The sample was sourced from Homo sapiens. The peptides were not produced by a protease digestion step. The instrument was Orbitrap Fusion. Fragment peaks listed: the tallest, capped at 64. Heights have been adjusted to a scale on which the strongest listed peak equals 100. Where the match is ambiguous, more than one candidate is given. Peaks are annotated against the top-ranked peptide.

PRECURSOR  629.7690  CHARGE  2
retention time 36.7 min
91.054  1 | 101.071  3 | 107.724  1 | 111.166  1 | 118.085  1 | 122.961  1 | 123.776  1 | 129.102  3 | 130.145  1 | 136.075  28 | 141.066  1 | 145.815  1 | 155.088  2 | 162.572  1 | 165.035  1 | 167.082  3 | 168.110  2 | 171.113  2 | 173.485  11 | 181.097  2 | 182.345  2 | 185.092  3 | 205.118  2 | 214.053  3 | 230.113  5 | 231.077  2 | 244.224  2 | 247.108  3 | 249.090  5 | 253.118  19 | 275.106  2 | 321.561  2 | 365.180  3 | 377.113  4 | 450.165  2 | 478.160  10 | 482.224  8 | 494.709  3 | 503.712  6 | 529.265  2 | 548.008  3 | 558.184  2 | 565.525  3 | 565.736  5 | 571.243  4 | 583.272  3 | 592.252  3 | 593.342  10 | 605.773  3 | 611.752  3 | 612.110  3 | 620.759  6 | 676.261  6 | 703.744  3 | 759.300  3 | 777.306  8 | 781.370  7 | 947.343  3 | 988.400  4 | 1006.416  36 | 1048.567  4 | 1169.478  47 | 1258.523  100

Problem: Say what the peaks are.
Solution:
- 253.118: y2 +YA
- 482.224: y4 +TQ
- 583.272: y5 +T
- 781.370: y7 +PT
- 249.090: b2 +TM(ox)
- 478.160: b4 +DN
- 676.261: b6 +PT
- 777.306: b7 +T
- 1006.416: b9 +TQ
- 1169.478: b10 +Y
- 185.092: b2-CH4SO
- 231.077: b2-H2O
- 558.184: b5-NH3
- 759.300: b7-H2O
- 988.400: b9-H2O
- 450.165: a4
- 620.759: p-H2O(2+)
- 1258.523: p
- 230.113: int TQ
- 377.113: int M(ox)DN
- 529.265: int PTTTQ
- 101.071: Q immonium
- 136.075: Y immonium

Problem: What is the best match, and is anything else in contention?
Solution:
- TM(ox)DNPTTTQYA (prob. 99%)

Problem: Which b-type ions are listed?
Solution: b2, b4, b6, b7, b9 and b10.